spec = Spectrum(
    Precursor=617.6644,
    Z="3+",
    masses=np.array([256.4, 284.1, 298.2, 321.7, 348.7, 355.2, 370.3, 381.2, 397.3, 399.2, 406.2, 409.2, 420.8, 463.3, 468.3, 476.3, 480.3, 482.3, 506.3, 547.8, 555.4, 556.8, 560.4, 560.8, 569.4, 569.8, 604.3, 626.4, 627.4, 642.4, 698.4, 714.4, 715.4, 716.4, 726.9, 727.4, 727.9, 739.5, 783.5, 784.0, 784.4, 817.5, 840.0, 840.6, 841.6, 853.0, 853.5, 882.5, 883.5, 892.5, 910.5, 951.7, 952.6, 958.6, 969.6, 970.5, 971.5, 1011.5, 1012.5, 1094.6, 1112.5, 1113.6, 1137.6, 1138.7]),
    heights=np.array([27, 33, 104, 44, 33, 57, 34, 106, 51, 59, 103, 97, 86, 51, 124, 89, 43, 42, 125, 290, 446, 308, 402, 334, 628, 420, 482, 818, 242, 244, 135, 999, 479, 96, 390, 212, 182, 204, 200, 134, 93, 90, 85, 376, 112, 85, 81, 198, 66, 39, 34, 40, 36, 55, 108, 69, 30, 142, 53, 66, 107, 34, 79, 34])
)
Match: RVPETMPAETLASLHAK
ID confidence: confident
Chemical formula: C80H135N23O25S
Backbone bonds with an ion: 13 of 16
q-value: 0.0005
Peaks accounted for: 355.2 [y3], 468.3 [y4], 555.4 [y5], 626.4 [y6], 739.5 [y7], 370.3 [y7²⁺], 840.6 [y8], 420.8 [y8²⁺], 969.6 [y9], 1137.6 [y11], 569.4 [y11²⁺], 256.4 [b2], 482.3 [b4], 714.4 [b6], 406.2 [b7²⁺], 882.5 [b8], 1011.5 [b9], 506.3 [b9²⁺], 1112.5 [b10], 556.8 [b10²⁺], 817.5 [b15²⁺], 853.0 [b16²⁺], 951.7 [y9-H2O], 476.3 [y9-H2O²⁺], 1094.6 [b10-H2O], 547.8 [b10-H2O²⁺], 604.3 [b11-H2O²⁺], 783.5 [a7], 627.4 [y6 iso1], 715.4 [b6 iso1], 841.6 [y8 iso1], 883.5 [b8 iso1], 970.5 [y9 iso1], 1012.5 [b9 iso1], 1113.6 [b10 iso1], 1138.7 [y11 iso1]

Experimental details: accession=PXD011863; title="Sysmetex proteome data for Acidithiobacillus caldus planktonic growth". Species of origin: Acidithiobacillus caldus. Conditions of this sample: material: planktonic cells. Digestion enzyme: trypsin. The peptides were measured on LTQ Orbitrap Elite. Fragments were measured at unit resolution, so match them within 0.5 m/z.